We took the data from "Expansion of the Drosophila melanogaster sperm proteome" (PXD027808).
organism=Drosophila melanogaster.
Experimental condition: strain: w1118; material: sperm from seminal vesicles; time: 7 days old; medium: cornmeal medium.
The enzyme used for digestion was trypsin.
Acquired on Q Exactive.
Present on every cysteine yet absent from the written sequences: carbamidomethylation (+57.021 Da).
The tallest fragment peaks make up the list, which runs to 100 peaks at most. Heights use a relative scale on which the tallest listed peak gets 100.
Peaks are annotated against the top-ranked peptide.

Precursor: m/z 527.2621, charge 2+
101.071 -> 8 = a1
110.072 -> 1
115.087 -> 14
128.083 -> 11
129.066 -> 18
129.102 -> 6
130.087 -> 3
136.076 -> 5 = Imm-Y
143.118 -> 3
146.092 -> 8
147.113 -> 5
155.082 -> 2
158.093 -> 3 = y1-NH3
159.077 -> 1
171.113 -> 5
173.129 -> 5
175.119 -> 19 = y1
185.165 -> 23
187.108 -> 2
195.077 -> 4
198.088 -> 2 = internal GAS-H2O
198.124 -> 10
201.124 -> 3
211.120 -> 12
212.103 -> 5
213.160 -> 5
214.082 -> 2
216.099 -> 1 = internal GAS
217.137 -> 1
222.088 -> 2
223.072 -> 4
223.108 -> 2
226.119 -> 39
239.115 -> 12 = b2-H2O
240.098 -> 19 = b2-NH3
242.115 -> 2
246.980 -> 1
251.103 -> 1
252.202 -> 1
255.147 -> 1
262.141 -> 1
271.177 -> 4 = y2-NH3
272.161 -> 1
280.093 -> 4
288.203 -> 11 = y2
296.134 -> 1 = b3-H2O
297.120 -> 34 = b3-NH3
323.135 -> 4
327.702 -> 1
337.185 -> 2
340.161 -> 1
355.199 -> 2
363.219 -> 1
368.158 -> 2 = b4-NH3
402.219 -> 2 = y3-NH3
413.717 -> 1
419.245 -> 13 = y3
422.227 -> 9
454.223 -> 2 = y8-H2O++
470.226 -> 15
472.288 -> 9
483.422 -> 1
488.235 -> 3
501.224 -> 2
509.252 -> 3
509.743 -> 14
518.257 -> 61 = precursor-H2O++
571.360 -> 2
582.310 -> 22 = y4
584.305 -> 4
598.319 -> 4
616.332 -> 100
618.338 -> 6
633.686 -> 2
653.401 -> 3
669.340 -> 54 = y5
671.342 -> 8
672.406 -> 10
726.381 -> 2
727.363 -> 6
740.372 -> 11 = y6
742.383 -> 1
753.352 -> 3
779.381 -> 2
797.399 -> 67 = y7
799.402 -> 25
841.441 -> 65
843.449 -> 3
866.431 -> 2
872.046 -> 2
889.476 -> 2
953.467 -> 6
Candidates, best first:
1. QQGASYMLR [99%]
Modifications: none; Formula: C44H72N14O14S; Monoisotopic mass: 1052.5073 Da; Explained intensity: 40%; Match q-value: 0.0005; Source protein: MIP05510p (CG12973, Q9VP43); Residues: 1678-1686; Organism: Drosophila melanogaster